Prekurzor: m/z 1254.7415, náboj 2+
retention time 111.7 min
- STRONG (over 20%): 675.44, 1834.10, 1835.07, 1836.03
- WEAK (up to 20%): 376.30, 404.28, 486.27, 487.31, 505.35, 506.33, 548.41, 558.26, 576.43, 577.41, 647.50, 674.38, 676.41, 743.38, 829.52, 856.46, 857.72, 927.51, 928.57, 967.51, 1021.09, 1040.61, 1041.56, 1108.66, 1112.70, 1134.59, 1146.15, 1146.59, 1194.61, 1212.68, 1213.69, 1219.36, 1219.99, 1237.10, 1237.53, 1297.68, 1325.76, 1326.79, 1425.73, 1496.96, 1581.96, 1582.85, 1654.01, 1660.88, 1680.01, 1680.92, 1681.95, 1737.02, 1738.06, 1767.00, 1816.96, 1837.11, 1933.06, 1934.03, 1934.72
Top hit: [+304.2071]-VTAVPGPSAVLTALALSGLPVDR - 99%
Modified residues: a TMTpro tag on the N-terminus; Precursor error: +1.5 ppm; Share of listed intensity explained: 81%; Cleavages seen: 11 of 22; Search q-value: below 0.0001; Species: Streptomyces formicae; Measured neutral mass: 2507.468 Da; Residues the ladder does not order: P5-G6, P7-V10, L11-A13, S17-L19, P20-R23
Identified fragments:
m/z 486.27: y(4)
m/z 743.38: y(7) +SGL
m/z 856.46: y(8) +L
m/z 927.51: y(9) +A
m/z 1040.61: y(10) +L
m/z 1325.76: y(13) +LTA
m/z 1834.10: y(19)
m/z 1933.06: y(20) +V
m/z 404.28: b(1) +[+304.2071]-V
m/z 505.35: b(2) +T
m/z 576.43: b(3) +A
m/z 675.44: b(4) +V
m/z 829.52: b(6) +PG
m/z 1581.96: b(14)
m/z 1194.61: y(12)-H2O
m/z 558.26: b(3)-H2O
m/z 1835.07: b(17)-H2O
m/z 376.30: a(1)
m/z 548.41: a(3)
m/z 647.50: a(4)
m/z 1738.06: a(16)
m/z 506.33: b(2) iso1
m/z 577.41: b(3) iso1
m/z 676.41: b(4) iso1
m/z 1326.79: y(13) iso1
m/z 1836.03: b(17)-H2O iso1

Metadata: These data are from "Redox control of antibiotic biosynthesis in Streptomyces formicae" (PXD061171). Material from Streptomyces formicae was analysed. Recorded for this sample: material: whole-cell biomass; medium: SFM agar; time: 5 days growth. The protease used was trypsin. Spectra from Orbitrap Eclipse, fragmentation method CID. Fragment m/z values are accurate only to about 0.5.